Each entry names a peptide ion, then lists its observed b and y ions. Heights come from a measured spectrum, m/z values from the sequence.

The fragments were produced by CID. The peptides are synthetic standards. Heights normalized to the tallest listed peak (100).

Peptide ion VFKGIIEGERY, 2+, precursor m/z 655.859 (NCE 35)
247.14 | 3 <b2> / 273.18 | 1 <b5++> / 327.15 | 1 <y5++> / 338.18 | 7 <y2> / 375.24 | 4 <b3>
394.24 | 1 <b7++> / 432.26 | 8 <b4> / 440.23 | 1 <y7++> / 467.22 | 2 <y3> / 487.27 | 1 <b9++>
524.25 | 35 <y4> / 532.79 | 100 <y9++> / 545.34 | 23 <b5> / 565.32 | 19 <b10++> / 606.32 | 23 <y10++>
658.43 | 1 <b6> / 766.37 | 55 <y6> / 787.47 | 9 <b7> / 844.49 | 1 <b8> / 879.46 | 12 <y7>
936.48 | 79 <y8> / 973.54 | 3 <b9> / 1064.57 | 14 <y9> / 1129.64 | 6 <b10> / 1211.64 | 1 <y10>

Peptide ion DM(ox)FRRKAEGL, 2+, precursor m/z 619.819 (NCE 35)
189.12 | 1 <y2> / 259.15 | 1 <y5++> / 263.07 | 1 <b2> / 318.17 | 1 <y3> / 337.20 | 1 <y6++>
389.20 | 1 <y4> / 410.14 | 1 <b3> / 415.25 | 1 <y7++> / 425.72 | 3 <b6++> / 461.24 | 1 <b7++>
488.79 | 4 <y8++> / 517.30 | 8 <y5> / 525.76 | 17 <b8++> / 554.27 | 9 <b9++> / 562.31 | 100 <y9++>
566.24 | 7 <b4> / 673.40 | 3 <y6> / 722.34 | 1 <b5> / 829.50 | 1 <y7> / 850.44 | 2 <b6>
921.47 | 1 <b7> / 976.57 | 1 <y8> / 1107.54 | 1 <b9>

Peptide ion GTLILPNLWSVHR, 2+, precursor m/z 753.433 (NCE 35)
272.16 | 2 <b3> / 312.18 | 2 <y2> / 385.24 | 12 <b4> / 399.22 | 1 <y6++> / 411.25 | 1 <y3>
456.25 | 1 <y7++> / 498.28 | 19 <y4> / 498.33 | 19 <b5> / 504.77 | 7 <y8++> / 561.31 | 12 <y9++>
595.38 | 1 <b6> / 617.86 | 10 <y10++> / 666.38 | 1 <b12++> / 674.40 | 5 <y11++> / 684.36 | 7 <y5>
709.42 | 1 <b7> / 797.44 | 2 <y6> / 822.51 | 2 <b8> / 911.48 | 3 <y7> / 1008.54 | 100 <y8>
1008.59 | 100 <b9> / 1095.62 | 1 <b10> / 1121.62 | 23 <y9> / 1194.69 | 1 <b11> / 1234.71 | 2 <y10>
1331.75 | 3 <b12> / 1347.79 | 1 <y11>

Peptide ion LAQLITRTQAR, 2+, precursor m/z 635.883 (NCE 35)
185.13 | 9 <b2> / 246.16 | 15 <y2> / 313.19 | 92 <b3> / 316.19 | 4 <y5++> / 374.21 | 18 <y3>
423.25 | 19 <y7++> / 426.27 | 67 <b4> / 449.28 | 3 <b8++> / 475.26 | 66 <y4> / 479.79 | 22 <y8++>
539.36 | 19 <b5> / 543.82 | 40 <y9++> / 579.34 | 43 <y10++> / 631.36 | 1 <y5> / 640.40 | 2 <b6>
732.41 | 22 <y6> / 796.50 | 36 <b7> / 845.50 | 14 <y7> / 897.55 | 18 <b8> / 958.58 | 7 <y8>
1025.61 | 37 <b9> / 1086.64 | 3 <y9> / 1096.65 | 100 <b10> / 1157.67 | 1 <y10>

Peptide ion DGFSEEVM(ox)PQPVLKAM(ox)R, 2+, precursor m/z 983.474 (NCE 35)
320.12 | 1 <b3> / 322.15 | 1 <y2> / 393.19 | 2 <y3> / 407.16 | 1 <b4> / 479.78 | 1 <y8++>
521.29 | 7 <y4> / 528.31 | 3 <y9++> / 536.20 | 2 <b5> / 634.37 | 7 <y5> / 665.24 | 5 <b6>
715.88 | 5 <y12++> / 733.44 | 7 <y6> / 764.31 | 12 <b7> / 780.40 | 3 <y13++> / 787.38 | 4 <b14++>
822.90 | 6 <b15++> / 823.92 | 10 <y14++> / 830.49 | 17 <y7> / 896.42 | 13 <b16++> / 911.35 | 22 <b8>
925.96 | 100 <y16++> / 958.55 | 11 <y8> / 1008.40 | 4 <b9> / 1055.60 | 35 <y9> / 1136.46 | 4 <b10>
1202.64 | 18 <y10> / 1301.71 | 5 <y11> / 1332.58 | 4 <b12> / 1430.75 | 4 <y12> / 1445.66 | 4 <b13>
1559.79 | 2 <y13> / 1646.82 | 1 <y14> / 1791.83 | 8 <b16> / 1793.89 | 1 <y15>

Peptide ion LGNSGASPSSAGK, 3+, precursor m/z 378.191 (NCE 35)
147.11 | 1 <y1> / 171.11 | 1 <b2> / 273.65 | 8 <y6++> / 275.17 | 3 <y3> / 285.16 | 8 <b3>
317.16 | 17 <y7++> / 352.68 | 2 <y8++> / 362.20 | 10 <y4> / 372.19 | 100 <b4> / 429.21 | 4 <b5>
449.24 | 3 <y5> / 481.73 | 5 <y11++> / 500.25 | 9 <b6> / 510.24 | 9 <y12++> / 546.29 | 14 <y6>
587.28 | 1 <b7> / 633.32 | 2 <y7> / 684.33 | 1 <b8> / 704.36 | 1 <y8> / 771.36 | 1 <b9>

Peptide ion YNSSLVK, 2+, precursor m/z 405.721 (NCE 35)
147.11 | 15 <y1> / 223.65 | 1 <y4++> / 246.18 | 5 <y2> / 267.17 | 1 <y5++> / 278.11 | 45 <b2>
324.19 | 1 <y6++> / 359.27 | 3 <y3> / 365.15 | 3 <b3> / 446.30 | 8 <y4> / 452.18 | 1 <b4>
533.33 | 100 <y5> / 565.26 | 2 <b5> / 647.37 | 36 <y6> / 664.33 | 4 <b6>

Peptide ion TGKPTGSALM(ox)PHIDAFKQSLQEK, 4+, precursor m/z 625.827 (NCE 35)
243.14 | 1 <b5++> / 259.15 | 1 <y4++> / 276.16 | 2 <y2> / 287.17 | 4 <b3> / 287.50 | 4 <y7+++>
315.17 | 1 <b7++> / 336.52 | 1 <y8+++> / 350.68 | 2 <b8++> / 360.20 | 1 <y9+++> / 384.22 | 1 <b4>
398.54 | 2 <y10+++> / 398.87 | 1 <b12+++> / 404.21 | 2 <y3> / 407.23 | 1 <b9++> / 430.75 | 2 <y7++>
436.24 | 1 <y11+++> / 474.91 | 1 <b14+++> / 480.74 | 5 <b10++> / 485.27 | 2 <b5> / 498.59 | 3 <b15+++>
504.28 | 2 <y8++> / 514.28 | 9 <y13+++> / 517.30 | 2 <y4> / 529.27 | 4 <b11++> / 539.80 | 8 <y9++>
542.29 | 3 <b6> / 547.61 | 2 <b16+++> / 563.29 | 5 <y14+++> / 590.31 | 9 <b17+++> / 597.31 | 49 <y10++>
597.80 | 49 <b12++> / 600.98 | 16 <y15+++> / 604.33 | 19 <y5> / 629.33 | 1 <b7> / 653.67 | 3 <y17+++>
653.85 | 3 <y11++> / 654.34 | 3 <b13++> / 662.00 | 1 <b19+++> / 699.70 | 2 <b20+++> / 700.36 | 6 <b8>
706.36 | 3 <y19+++> / 711.86 | 10 <b14++> / 722.38 | 5 <y12++> / 732.39 | 12 <y6> / 738.71 | 100 <y20+++>
742.38 | 3 <b21+++> / 747.37 | 3 <b15++> / 770.91 | 44 <y13++> / 781.41 | 4 <y21+++> / 785.40 | 4 <b22+++>
800.42 | 4 <y22+++> / 813.45 | 5 <b9> / 820.91 | 11 <b16++> / 844.43 | 8 <y14++> / 884.96 | 7 <b17++>
936.49 | 3 <y16++> / 960.48 | 2 <b10> / 992.50 | 1 <b19++> / 1007.55 | 1 <y8> / 1008.51 | 8 <y18++>
1049.04 | 1 <b20++> / 1057.53 | 1 <b11> / 1059.04 | 2 <y19++> / 1078.59 | 1 <y9> / 1107.56 | 1 <y20++>
1171.61 | 1 <y21++> / 1193.62 | 1 <y10> / 1194.59 | 1 <b12> / 1306.70 | 1 <y11> / 1307.68 | 1 <b13>
1422.70 | 1 <b14> / 1493.74 | 1 <b15> / 1540.81 | 1 <y13>

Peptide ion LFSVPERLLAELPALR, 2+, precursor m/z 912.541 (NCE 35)
261.16 | 1 <b2> / 288.20 | 1 <y2> / 348.19 | 4 <b3> / 359.24 | 1 <y3> / 447.26 | 2 <b4>
456.29 | 17 <y4> / 498.32 | 2 <y9++> / 528.32 | 1 <b9++> / 544.31 | 1 <b5> / 563.83 | 1 <b10++>
569.38 | 89 <y5> / 576.37 | 35 <y10++> / 628.36 | 2 <b11++> / 640.89 | 3 <y11++> / 673.36 | 3 <b6>
684.90 | 4 <b12++> / 689.41 | 17 <y12++> / 698.42 | 8 <y6> / 733.42 | 2 <b13++> / 738.95 | 9 <y13++>
768.94 | 7 <b14++> / 769.46 | 15 <y7> / 782.46 | 12 <y14++> / 825.48 | 4 <b15++> / 829.46 | 13 <b7>
856.00 | 11 <y15++> / 882.54 | 22 <y8> / 942.54 | 6 <b8> / 995.62 | 20 <y9> / 1055.62 | 9 <b9>
1126.66 | 11 <b10> / 1151.73 | 2 <y10> / 1255.70 | 100 <b11> / 1280.77 | 2 <y11> / 1368.79 | 34 <b12>
1377.82 | 3 <y12> / 1465.84 | 2 <b13> / 1536.88 | 6 <b14> / 1563.92 | 1 <y14> / 1649.96 | 27 <b15>

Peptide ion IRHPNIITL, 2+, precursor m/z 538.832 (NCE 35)
233.15 | 32 <y2> / 252.66 | 1 <b4++> / 270.19 | 9 <b2> / 309.68 | 18 <b5++> / 346.23 | 7 <y3>
366.22 | 65 <b6++> / 407.25 | 22 <b3> / 422.76 | 96 <b7++> / 459.32 | 7 <y4> / 473.29 | 100 <b8++>
482.29 | 7 <y8++> / 504.30 | 2 <b4> / 573.36 | 1 <y5> / 618.35 | 9 <b5> / 670.41 | 14 <y6>
731.43 | 41 <b6> / 807.47 | 10 <y7> / 844.52 | 71 <b7> / 945.56 | 2 <b8> / 963.57 | 1 <y8>

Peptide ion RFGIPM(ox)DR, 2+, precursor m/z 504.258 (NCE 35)
175.12 | 69 <y1> / 267.62 | 1 <y4++> / 290.15 | 6 <y2> / 304.18 | 5 <b2> / 352.67 | 1 <y6++>
359.69 | 1 <b6++> / 361.20 | 5 <b3> / 417.20 | 1 <b7++> / 426.21 | 1 <y7++> / 437.18 | 4 <y3>
474.28 | 100 <b4> / 534.23 | 16 <y4> / 571.34 | 1 <b5> / 647.32 | 3 <y5> / 704.34 | 10 <y6>
718.37 | 8 <b6> / 833.40 | 89 <b7> / 851.41 | 33 <y7>